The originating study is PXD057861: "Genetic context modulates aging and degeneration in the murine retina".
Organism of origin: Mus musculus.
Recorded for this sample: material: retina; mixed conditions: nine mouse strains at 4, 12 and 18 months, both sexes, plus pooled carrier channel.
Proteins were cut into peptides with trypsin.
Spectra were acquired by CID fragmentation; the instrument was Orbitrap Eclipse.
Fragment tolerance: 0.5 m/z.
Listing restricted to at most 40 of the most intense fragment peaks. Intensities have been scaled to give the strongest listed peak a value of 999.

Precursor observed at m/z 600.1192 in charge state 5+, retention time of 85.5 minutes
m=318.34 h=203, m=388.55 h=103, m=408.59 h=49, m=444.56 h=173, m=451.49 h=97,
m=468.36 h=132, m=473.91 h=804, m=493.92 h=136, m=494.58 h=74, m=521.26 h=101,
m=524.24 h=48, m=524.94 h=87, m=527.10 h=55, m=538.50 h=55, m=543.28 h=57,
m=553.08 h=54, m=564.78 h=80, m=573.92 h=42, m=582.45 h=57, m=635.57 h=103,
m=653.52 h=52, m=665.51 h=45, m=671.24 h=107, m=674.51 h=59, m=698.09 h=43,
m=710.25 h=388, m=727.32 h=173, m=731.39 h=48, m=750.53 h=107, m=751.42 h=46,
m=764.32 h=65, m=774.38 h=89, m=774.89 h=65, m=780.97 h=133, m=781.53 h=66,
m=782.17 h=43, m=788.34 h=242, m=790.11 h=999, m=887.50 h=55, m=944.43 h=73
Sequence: [TMTpro]-IADPDAVK[TMTpro]PDDWDEDAPSK[TMTpro] - fairly high, 90%
PTMs: a TMTpro tag on the N-terminus, a TMTpro tag on K8 and a TMTpro tag on K19
Formula: C114[13C]21H209N25[15N]6O44
Theoretical neutral mass: 2995.5596 Da
Intensity explained: 44%
Source protein: Calnexin (Canx, P35564)
Taxon: Mus musculus
Observed mass: 2995.560 Da
Matched peaks: 318.34 = y3++, 451.49 = y1, 493.92 = b7++, 521.26 = y2-NH3, 538.50 = y2, 635.57 = y3, 671.24 = y12+++, 710.25 = b8++, 780.97 = y11-H2O++, 790.11 = y11++, 887.50 = b6